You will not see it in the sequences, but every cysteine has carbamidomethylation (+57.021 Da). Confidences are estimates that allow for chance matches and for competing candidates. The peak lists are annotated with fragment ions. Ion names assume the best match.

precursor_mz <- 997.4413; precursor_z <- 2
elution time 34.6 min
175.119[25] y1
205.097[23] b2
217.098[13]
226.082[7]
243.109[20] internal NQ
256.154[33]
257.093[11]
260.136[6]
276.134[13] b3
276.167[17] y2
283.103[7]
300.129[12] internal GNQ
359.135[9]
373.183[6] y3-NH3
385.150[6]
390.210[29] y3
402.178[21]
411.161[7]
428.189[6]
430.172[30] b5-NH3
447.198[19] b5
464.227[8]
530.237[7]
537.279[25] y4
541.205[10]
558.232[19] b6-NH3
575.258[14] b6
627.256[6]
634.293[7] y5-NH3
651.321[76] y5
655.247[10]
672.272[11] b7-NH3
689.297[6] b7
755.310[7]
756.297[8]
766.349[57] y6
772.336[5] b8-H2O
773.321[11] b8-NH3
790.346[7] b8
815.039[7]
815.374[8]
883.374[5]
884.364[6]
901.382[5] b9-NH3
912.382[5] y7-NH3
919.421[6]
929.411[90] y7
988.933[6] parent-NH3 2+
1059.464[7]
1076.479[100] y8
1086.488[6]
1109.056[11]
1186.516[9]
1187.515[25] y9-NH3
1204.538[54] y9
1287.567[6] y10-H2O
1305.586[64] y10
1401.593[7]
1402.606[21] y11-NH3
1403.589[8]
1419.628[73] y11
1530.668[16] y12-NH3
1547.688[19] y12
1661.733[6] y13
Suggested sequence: FGAGNQNTQFYDNFNTR
Estimated probability: 0.99
Error: -1.7 ppm
Share of listed intensity explained: 78%
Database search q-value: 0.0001
From protein: DUF1302 domain-containing protein (MXAN_2659, Q1D8Z5)
Residues whose order the peaks leave open: F1-G2

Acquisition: The material is from Myxococcus xanthus DK 1622. Conditions of this sample: strain: DK1622 derivative. Digest: trypsin. MS instrument: Q Exactive.